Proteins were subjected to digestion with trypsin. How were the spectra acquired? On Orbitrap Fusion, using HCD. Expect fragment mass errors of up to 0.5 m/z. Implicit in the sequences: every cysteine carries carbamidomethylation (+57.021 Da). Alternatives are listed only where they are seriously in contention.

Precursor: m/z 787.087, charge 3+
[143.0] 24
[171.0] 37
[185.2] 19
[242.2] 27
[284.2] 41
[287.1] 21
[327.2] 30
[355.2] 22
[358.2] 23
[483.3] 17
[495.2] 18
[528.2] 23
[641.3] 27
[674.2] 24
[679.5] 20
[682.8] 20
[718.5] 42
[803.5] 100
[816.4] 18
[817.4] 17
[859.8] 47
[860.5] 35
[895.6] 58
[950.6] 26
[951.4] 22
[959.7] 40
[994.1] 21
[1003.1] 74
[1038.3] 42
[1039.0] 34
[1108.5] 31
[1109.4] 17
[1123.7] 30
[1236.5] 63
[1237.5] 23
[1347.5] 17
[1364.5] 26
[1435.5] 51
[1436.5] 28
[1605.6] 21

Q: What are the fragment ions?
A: 495.2 is y4, 679.5 is y6 +AL, 816.4 is y7 +H, 1108.5 is y9 +YE, 1236.5 is y11 +GA, 1364.5 is y12 +Q, 682.8 is y12(2+), 1435.5 is y13 +A, 718.5 is y13(2+), 1605.6 is y15 +GI, 803.5 is y15(2+), 859.8 is y16(2+) +L, 895.6 is y17(2+) +A, 959.7 is y18(2+) +Q, 1003.1 is y19(2+) +S, 1038.3 is y20(2+) +A, 171.0 is b2 +IG, 284.2 is b3 +I, 355.2 is b4 +A, 641.3 is b7 +SQA, 1347.5 is y12-17, 950.6 is y18-18(2+), 994.1 is y19-18(2+), 143.0 is a2, 327.2 is a4, 674.2 is y12-18(2+) or y12-17(2+), 1123.7 is y22(2+) or b12, 1109.4 is y9+i, 1237.5 is y11+i, 1436.5 is y13+i

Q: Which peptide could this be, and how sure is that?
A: {"IGIASQALGIAQGAYEHALNYAK": "very strong, 99%"}

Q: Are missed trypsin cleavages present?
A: Zero.

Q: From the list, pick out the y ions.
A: y4, y6, y7, y9, y11, y12, y13, y15, y16, y17, y18, y19 and y20.

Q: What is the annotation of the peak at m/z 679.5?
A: The annotation at m/z 679.5 is y6, which stands for the last 6 residues (ALNYAK), charge 1+.